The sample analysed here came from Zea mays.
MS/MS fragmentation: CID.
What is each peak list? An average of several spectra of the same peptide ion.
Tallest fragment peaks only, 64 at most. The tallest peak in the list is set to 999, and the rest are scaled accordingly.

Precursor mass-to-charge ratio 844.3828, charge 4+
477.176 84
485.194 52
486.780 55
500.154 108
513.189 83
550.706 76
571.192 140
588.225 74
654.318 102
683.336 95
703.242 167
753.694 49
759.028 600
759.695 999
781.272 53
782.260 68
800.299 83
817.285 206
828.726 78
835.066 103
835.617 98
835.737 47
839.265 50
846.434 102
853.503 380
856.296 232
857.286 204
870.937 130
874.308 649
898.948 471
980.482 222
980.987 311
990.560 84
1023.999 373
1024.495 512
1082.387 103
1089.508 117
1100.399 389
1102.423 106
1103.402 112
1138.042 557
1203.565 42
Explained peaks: 486.780 y10-H2O^2 | 500.154 b5-NH3 | 571.192 b6-NH3 | 588.225 b6 | 703.242 b7 | 759.028 y21^3 | 817.285 b9 | 853.503 y9 | 856.296 b10-H2O | 857.286 b10-NH3 | 874.308 b10 | 898.948 y17^2 | 980.482 y18^2 | 980.987 y18^2 M+1 | 990.560 y10 | 1023.999 y19^2 | 1024.495 y19^2 M+1 | 1082.387 b12-H2O | 1089.508 y20^2 | 1100.399 b12 | 1138.042 y21^2
Peptide: QSGEDADGGGPEPMSYGDMFWAVHPGGPAILTK
Conf.: 90%
Modified residues: none
Calculated mass: 3373.5020 Da
Intensity explained: 69%
Residues whose order the peaks leave open: Q1-A6, P11-E12, G17-V23, P25-K33